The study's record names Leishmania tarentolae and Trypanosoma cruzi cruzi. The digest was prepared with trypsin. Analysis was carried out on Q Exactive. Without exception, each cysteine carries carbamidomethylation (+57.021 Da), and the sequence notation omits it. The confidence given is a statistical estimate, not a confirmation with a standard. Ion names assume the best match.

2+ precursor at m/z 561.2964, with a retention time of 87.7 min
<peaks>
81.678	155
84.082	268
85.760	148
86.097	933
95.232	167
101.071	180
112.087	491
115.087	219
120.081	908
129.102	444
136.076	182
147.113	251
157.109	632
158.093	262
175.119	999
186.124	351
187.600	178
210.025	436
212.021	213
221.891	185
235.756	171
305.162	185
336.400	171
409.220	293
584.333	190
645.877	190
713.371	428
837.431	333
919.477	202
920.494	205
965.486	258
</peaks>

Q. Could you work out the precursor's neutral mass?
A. It comes to 1120.578 Da, via (m/z − 1.00728) × 2.

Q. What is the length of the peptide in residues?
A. Number of residues: 8.

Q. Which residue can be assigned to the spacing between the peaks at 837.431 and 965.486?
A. Subtraction gives 128.055, which matches the residue mass of glutamine (Q) (128.059).

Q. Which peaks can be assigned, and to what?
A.
  175.119 y1+ +R
  409.220 y3+ +SF
  837.431 y6+ +WLE
  965.486 y7+ +Q
  584.333 b4+
  713.371 b5+ +E
  157.109 y1-H2O+
  158.093 y1-NH3+
  305.162 y2-NH3+
  86.097 immonium L/I
  101.071 immonium Q
  112.087 immonium R-NH3
  120.081 immonium F

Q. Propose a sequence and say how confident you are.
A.
- RQWLESFR (prob. 99%)

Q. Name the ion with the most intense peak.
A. m/z 175.119 represents y1+, namely the last residue (R), charge 1+.

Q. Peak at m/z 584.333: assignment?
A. The ion b4+ gives the peak at m/z 584.333; it corresponds to the first 4 residues (RQWL), charge 1+.